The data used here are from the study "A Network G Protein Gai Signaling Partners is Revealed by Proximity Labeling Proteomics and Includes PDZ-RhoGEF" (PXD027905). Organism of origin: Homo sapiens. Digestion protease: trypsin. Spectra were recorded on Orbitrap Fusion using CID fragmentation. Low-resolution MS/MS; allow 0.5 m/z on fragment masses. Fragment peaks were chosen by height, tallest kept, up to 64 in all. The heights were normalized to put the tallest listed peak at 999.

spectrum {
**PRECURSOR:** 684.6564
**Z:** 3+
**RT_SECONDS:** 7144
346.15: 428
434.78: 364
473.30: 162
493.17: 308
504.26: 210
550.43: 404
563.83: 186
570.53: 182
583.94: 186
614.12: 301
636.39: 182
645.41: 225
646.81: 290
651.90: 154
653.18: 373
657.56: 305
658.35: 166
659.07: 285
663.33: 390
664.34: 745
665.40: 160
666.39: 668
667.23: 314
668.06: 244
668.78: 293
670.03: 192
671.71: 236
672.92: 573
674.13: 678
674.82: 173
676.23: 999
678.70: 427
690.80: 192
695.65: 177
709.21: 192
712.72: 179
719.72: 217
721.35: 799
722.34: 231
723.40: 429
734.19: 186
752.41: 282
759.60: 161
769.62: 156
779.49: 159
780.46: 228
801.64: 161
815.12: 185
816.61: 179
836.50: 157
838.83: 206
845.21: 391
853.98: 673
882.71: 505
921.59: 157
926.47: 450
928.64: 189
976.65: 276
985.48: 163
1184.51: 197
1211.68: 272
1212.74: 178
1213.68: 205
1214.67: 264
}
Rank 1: (tmt)-SFGGGSGFSGGGFGGGGFGGGR
Probability: 0.90
Mods: a TMT 6/10/11-plex tag on the N-terminus
Chemical formula: C87[13C]4H127N26[15N]O28
Monoisotopic mass: 2050.9448 Da
Share of listed intensity explained: 38%
Cleavages seen: 11 of 21
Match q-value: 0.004
Observed mass: 2050.947 Da
Residues the ladder does not order: S1-G5, S6-G7, S9-G12, G20-R22
Peak assignments: 346.15 [y4], 434.78 [y10++], 493.17 [y5], 550.43 [y6], 563.83 [y14++], 583.94 [b12-H2O++], 657.56 [b13-H2O++], 664.34 [y8], 665.40 [y8 13C], 678.70 [prec-H2O+++], 709.21 [y17++], 721.35 [y9], 723.40 [b15++], 779.49 [b7], 780.46 [b17++], 853.98 [b18++], 882.71 [b19++], 926.47 [b8], 985.48 [a9], 1184.51 [b12]